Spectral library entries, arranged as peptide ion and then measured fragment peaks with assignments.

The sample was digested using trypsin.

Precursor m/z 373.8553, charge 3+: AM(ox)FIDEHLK
```
mz[110.071] = 241 <imm(H)>
mz[120.081] = 580 <imm(F)>
mz[129.099] = 669
mz[130.078] = 277
mz[136.075] = 202
mz[138.056] = 308
mz[147.113] = 531 <y1>
mz[159.085] = 92
mz[185.127] = 55
mz[201.122] = 198
mz[201.173] = 51
mz[203.104] = 174
mz[231.099] = 66
mz[233.165] = 139
mz[239.616] = 53
mz[246.183] = 91
mz[251.104] = 74
mz[253.168] = 84
mz[254.648] = 56 <y4-H2O++>
mz[260.196] = 75 <y2>
mz[267.084] = 80
mz[271.080] = 70
mz[285.012] = 365
mz[285.229] = 55
mz[287.008] = 625
mz[349.228] = 205
mz[355.075] = 757
mz[357.073] = 1000
mz[365.209] = 55
mz[382.139] = 106 <int. DEH>
mz[401.291] = 57
mz[515.372] = 162
mz[517.336] = 92
mz[526.307] = 57 <y4>
mz[546.321] = 136
mz[547.282] = 87
mz[598.373] = 81
mz[641.326] = 189 <y5>
mz[730.445] = 108
mz[754.416] = 110 <y6>
```
How sure: 99%

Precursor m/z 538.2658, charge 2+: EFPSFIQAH
```
mz[102.055] = 170 <a1>
mz[110.071] = 345 <imm(H)>
mz[116.071] = 143
mz[120.081] = 691 <imm(F)>
mz[129.102] = 894
mz[130.068] = 158
mz[136.075] = 232
mz[156.086] = 864
mz[157.121] = 148
mz[174.159] = 281
mz[185.095] = 297
mz[227.115] = 230 <y2>
mz[231.113] = 401
mz[237.124] = 403
mz[249.123] = 1000 <a2>
mz[283.058] = 187
mz[293.219] = 186
mz[299.061] = 332
mz[301.061] = 398
mz[332.160] = 172 <int. FPS>
mz[355.173] = 186 <y3>
mz[417.060] = 351
mz[428.215] = 235
mz[434.174] = 204
mz[446.226] = 331
mz[457.225] = 279
mz[468.256] = 255 <y4>
mz[474.219] = 452
mz[492.230] = 429
mz[520.229] = 159
mz[615.326] = 396 <y5>
mz[644.337] = 170 <int. PSFIQA>
mz[679.296] = 188
mz[702.357] = 747 <y6>
mz[792.382] = 227
mz[799.410] = 541 <y7>
mz[799.414] = 728
mz[810.394] = 211
mz[921.423] = 203
mz[978.442] = 896
```
How sure: 99%